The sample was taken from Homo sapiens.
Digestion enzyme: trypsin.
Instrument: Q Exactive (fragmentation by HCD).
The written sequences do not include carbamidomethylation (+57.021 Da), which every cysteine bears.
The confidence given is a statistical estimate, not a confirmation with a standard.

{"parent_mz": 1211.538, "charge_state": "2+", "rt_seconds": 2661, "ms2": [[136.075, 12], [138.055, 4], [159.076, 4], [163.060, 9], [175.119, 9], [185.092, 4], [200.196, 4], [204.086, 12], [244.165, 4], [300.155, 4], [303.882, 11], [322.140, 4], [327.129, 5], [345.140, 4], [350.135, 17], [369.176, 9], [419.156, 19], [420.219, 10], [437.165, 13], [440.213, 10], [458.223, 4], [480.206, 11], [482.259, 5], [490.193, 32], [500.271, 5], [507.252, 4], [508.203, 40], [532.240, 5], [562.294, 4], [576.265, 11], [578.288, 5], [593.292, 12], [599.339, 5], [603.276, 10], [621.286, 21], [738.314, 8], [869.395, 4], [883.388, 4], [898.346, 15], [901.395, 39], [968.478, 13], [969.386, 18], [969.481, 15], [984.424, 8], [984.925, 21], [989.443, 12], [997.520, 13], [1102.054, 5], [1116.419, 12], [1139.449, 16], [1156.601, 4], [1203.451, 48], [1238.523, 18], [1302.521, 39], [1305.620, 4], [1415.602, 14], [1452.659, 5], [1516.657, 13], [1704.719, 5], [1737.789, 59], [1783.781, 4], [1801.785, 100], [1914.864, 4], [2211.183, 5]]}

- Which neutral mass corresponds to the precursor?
  M = (m/z − 1.00728) × 2 = 2421.061 Da.

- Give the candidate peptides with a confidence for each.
  1. SAYDALPSTTIVSM(+15.99)ACCASGSTR [99%]

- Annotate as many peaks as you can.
    136.075 Y immonium
  159.076 b2
  175.119 y1
  185.092 int(PS)
  300.155 int(DAL)
  322.140 b3
  350.135 int(AYD)
  419.156 b4-H2O
  420.219 y4
  437.165 b4
  480.206 a5
  490.193 b5-H2O
  500.271 int(PSTTI)
  507.252 y5
  508.203 b5
  578.288 y6
  593.292 a6
  599.339 int(PSTTIV)
  603.276 b6-H2O
  621.286 b6
  738.314 y7
  869.395 y17-CH4SO^2
  898.346 y8
  901.395 y17^2
  969.386 y9
  1116.419 y10
  1139.449 y11-CH4SO
  1203.451 y11
  1238.523 y12-CH4SO
  1302.521 y12
  1415.602 y13
  1452.659 y14-CH4SO
  1516.657 y14
  1704.719 y16
  1737.789 y17-CH4SO
  1783.781 y17-H2O
  1801.785 y17
  1914.864 y18